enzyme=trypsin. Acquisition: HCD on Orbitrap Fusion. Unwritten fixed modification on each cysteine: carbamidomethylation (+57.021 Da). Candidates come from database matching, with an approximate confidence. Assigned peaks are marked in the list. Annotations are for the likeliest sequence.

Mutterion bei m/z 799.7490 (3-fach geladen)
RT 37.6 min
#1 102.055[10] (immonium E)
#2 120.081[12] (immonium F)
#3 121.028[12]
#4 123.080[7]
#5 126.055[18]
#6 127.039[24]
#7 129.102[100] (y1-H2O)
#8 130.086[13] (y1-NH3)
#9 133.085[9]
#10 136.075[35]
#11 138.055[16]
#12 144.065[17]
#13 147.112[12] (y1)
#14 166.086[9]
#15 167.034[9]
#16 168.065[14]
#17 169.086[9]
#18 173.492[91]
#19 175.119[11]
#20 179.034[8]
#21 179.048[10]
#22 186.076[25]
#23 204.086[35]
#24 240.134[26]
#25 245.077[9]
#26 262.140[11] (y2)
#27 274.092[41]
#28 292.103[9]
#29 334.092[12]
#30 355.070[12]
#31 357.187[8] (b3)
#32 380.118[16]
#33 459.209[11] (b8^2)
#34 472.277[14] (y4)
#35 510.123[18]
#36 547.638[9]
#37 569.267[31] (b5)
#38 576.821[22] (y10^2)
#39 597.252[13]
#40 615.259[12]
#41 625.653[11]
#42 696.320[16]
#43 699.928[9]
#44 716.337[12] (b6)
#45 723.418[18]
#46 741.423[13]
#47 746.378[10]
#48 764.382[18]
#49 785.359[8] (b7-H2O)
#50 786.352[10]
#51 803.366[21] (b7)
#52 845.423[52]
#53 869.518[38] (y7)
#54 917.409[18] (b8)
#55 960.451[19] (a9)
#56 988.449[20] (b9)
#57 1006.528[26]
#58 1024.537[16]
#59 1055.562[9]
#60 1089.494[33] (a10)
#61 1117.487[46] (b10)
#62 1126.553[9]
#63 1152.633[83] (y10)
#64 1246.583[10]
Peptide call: AREPDFSNAEKPADIRQPIDK
Match probability: 99%
Also possible: nothing close
Modified residues: none
Calculated mass: 2396.2084 Da
Precursor mass error: +7.0 ppm
Share of listed intensity explained: 41%
Backbone bonds with an ion: 12 of 20
Precursor neutral mass: 2396.225 Da
Order taken from the database: A1-E3, P4-D5, P12-D14, I15-Q17, P18-I19